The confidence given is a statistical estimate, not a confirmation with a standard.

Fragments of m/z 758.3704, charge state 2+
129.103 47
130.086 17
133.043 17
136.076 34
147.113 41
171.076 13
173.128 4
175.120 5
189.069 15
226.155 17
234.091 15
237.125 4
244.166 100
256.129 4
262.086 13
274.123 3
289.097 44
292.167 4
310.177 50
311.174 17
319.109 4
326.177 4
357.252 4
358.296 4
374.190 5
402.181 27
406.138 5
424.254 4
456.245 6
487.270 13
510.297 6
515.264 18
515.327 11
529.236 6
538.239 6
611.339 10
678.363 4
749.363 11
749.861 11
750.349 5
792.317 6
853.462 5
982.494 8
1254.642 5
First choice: C(cam)TGSKEEITSIYK
Estimated confidence: very high, 99%
Modifications: carbamidomethylation on C1
Calculated mass: 1514.7287 Da
Matched intensity: 49%
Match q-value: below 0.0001
Protein: GPI inositol-deacylase (Pgap1, Q3UUQ7)
Location: 513-525
Order taken from the database: S10-I11
What each peak is: 310.177 is y(2), 129.103 is y(1)-H2O, 147.113 is y(1), 136.076 is imm. Y, 130.086 is y(1)-NH3, 133.043 is a(1), 234.091 is a(2), 262.086 is b(2), 749.861 is p-NH3 2+, 749.363 is p-H2O 2+, 611.339 is y(5), 982.494 is y(8), 538.239 is b(10)-H2O 2+, 792.317 is b(7), 510.297 is y(4), 1254.642 is y(11), 853.462 is y(7), 406.138 is b(4), 292.167 is y(2)-H2O, 678.363 is y(12) 2+, 319.109 is b(3)

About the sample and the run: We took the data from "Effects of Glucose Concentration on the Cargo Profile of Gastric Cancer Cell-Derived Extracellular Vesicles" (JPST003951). Sample organism: Mus musculus. The study asks how glucose availability shapes the cargo of extracellular vesicles released by gastric cancer cells. GAN-KP mouse gastric cancer cells were cultured in normal glucose, high glucose or long-term high glucose (a model of chronic diabetes), and EVs from the conditioned media were profiled by proteomics and transcriptomics. EVs isolated from conditioned media of GAN-KP cells; proteins analysed by LC-MS/MS on a Q Exactive and searched against SwissProt Mus musculus. Recorded for this sample: strain: GAN-KP gastric cancer cells; material: extracellular vesicles from conditioned medium. The proteins were cleaved with trypsin. The experiment used Q Exactive as its mass spectrometer.